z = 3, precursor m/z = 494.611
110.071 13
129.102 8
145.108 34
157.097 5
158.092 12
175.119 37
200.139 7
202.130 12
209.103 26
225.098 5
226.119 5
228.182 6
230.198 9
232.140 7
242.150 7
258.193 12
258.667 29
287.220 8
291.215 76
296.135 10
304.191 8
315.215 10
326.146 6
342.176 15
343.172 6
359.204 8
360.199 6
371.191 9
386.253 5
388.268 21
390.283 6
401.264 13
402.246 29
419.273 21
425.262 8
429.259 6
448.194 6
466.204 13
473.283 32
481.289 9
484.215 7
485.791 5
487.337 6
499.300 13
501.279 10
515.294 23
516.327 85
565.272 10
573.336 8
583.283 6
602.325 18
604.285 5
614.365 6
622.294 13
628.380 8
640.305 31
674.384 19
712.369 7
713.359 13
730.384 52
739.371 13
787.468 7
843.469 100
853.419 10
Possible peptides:
1. AHSSTVGVNLPQK(+144.10), 99%
Formula: C61[13C]3H108N19[15N]O20; Explained intensity: 43%; Bond coverage: 10 of 12; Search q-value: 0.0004; Protein match: Phosphoglycerate kinase 2 (Pgk2, P09041); Location: 172-184; Taxon: Mus musculus
Fragment matches: 110.071 [immonium H], 145.108 [tag ion], 209.103 [b2], 258.667 [y3++], 291.215 [y1], 296.135 [b3], 401.264 [y2-H2O], 402.246 [y2-NH3], 419.273 [y2], 466.204 [b5-H2O], 484.215 [b5], 499.300 [y3-NH3], 516.327 [y3], 565.272 [b6-H2O], 583.283 [b6], 622.294 [b7-H2O], 640.305 [b7], 739.371 [b8], 853.419 [b9]

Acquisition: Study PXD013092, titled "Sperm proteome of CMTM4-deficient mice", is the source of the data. The sample analysed here came from Mus musculus. Sample conditions: material: sperm; itraq mix: Cmtm4 knockout and wild type. Peptides were generated by digestion with trypsin. Spectra from Q Exactive.